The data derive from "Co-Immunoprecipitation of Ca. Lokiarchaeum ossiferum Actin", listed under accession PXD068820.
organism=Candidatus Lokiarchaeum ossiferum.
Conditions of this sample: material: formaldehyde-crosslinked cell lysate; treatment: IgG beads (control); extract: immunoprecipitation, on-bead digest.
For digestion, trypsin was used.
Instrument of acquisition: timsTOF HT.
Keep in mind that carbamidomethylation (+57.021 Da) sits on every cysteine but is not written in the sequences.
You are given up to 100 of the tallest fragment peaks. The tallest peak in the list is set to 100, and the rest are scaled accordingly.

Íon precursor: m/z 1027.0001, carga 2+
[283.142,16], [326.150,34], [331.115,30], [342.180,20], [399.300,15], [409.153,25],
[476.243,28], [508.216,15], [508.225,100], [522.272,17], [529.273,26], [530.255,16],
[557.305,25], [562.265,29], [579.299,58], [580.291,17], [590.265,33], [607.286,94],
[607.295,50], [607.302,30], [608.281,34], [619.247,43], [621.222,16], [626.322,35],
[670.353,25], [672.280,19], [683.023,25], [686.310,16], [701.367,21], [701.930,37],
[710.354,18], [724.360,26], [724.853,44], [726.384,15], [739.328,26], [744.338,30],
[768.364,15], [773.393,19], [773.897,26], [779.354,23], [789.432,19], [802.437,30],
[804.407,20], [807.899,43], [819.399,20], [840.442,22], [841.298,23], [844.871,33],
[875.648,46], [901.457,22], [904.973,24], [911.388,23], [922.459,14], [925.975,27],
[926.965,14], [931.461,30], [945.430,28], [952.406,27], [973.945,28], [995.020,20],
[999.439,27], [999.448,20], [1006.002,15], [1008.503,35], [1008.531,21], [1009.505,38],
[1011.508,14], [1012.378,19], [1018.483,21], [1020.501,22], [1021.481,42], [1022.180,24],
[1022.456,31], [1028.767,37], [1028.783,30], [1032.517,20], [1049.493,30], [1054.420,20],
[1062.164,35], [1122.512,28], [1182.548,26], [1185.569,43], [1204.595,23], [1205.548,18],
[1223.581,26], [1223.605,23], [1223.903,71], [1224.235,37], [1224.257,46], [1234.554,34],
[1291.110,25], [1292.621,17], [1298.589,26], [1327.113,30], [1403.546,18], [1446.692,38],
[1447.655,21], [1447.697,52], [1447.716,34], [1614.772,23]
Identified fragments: 409.153 (b3), 508.225 (b4), 590.265 (b5-NH3), 607.295 (b5), 773.393 (y14^2+), 773.897 (y14^2+ M+1), 931.461 (b8), 952.406 (y8), 1018.483 (precursor-NH3^2+), 1122.512 (y10), 1446.692 (y13), 1447.697 (y13 M+1)
Top candidate: YMNVVPLNGLYNPQMGDK
Probability correct: 90%
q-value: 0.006; Protein match: Exosome complex component Rrp4 (rrp4, A0ABY6HS72); Organism: Candidatus Lokiarchaeum; Neutral mass: 2051.986 Da; Residues the ladder does not order: Y1-N3, P6-N8, G9-L10, Y11-K18